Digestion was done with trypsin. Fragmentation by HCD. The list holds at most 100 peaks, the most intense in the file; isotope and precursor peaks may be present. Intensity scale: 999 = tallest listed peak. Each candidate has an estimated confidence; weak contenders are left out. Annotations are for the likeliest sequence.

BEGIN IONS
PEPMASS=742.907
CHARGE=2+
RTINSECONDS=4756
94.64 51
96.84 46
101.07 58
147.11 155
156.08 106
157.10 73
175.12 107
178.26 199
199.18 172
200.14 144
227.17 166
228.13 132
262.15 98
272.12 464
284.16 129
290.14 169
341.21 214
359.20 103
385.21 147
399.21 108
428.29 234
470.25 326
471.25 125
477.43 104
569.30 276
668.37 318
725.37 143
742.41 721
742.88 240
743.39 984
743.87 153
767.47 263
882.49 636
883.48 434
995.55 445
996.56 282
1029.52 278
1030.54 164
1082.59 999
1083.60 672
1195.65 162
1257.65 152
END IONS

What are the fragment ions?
[(175.12, "y1"), (262.15, "y2"), (399.21, "y3"), (470.25, "y4"), (882.49, "y8"), (995.55, "y9"), (1082.59, "y10"), (290.14, "b3"), (272.12, "b3-H2O"), (385.21, "b4-H2O"), (471.25, "y4 isotope"), (1083.60, "y10 isotope")]

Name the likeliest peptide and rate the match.
TSTISLDVVVAHSR [99%]

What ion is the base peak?
m/z 1082.59 is assigned as y10, that is, the last 10 residues (SLDVVVAHSR), charge 1+.

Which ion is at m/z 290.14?
The ion b3 gives the peak at m/z 290.14; it corresponds to the first 3 residues (TST), charge 1+.

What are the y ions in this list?
y1, y2, y3, y4, y8, y9 and y10.